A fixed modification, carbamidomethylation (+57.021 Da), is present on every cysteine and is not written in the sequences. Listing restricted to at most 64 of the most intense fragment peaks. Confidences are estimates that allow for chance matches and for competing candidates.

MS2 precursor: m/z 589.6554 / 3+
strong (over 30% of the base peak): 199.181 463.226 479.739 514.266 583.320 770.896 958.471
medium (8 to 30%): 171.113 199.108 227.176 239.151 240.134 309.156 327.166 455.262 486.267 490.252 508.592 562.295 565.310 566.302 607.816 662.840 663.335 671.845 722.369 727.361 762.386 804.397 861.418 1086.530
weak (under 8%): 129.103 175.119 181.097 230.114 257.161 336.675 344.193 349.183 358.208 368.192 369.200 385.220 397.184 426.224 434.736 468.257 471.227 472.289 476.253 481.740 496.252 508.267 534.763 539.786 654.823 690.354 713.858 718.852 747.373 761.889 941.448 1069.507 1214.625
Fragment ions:
- 171.113: internal-PT-CO
- 175.119: y1+
- 181.097: internal-PT-H2O
- 199.108: internal-PT
- 199.181: a2+
- 227.176: b2+
- 230.114: internal-TQ
- 257.161: internal-QK
- 309.156: internal-PTQ-H2O
- 327.166: internal-PTQ
- 336.675: y6-H2O++
- 349.183: y3+
- 358.208: internal-TQK
- 385.220: internal-QKQ
- 397.184: internal-PGGGQ
- 455.262: internal-PTQK
- 463.226: y4+
- 471.227: y10-NH3++
- 479.739: y10++
- 486.267: internal-TQKQ
- 496.252: internal-PGGGQV
- 514.266: y15+++
- 534.763: y11-H2O++
- 562.295: y5+
- 583.320: internal-PTQKQ
- 607.816: y12++
- 662.840: y13-H2O++
- 663.335: y13-NH3++
- 671.845: y13++
- 690.354: y6+
- 713.858: y14-NH3++
- 722.369: y14++
- 747.373: y7+
- 761.889: y15-H2O++
- 762.386: y15-NH3++
- 770.896: y15++
- 804.397: y8+
- 861.418: y9+
- 941.448: y10-NH3+
- 958.471: y10+
- 1069.507: y11-NH3+
- 1086.530: y11+
- 1214.625: y12+
Proposed peptide: LLPTQKQPGGGQVNSSR
ID confidence: 0.99
Next best: nothing close
Modified residues: none
Formula: C74H127N25O25
Mass error: +0.5 ppm
Share of listed intensity explained: 84%
Backbone bonds with an ion: 14 of 16
Neutral mass: 1765.944 Da

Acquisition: Sample details: run type: standard. Fragmentation type: HCD. Origin: chemical peptide synthesis.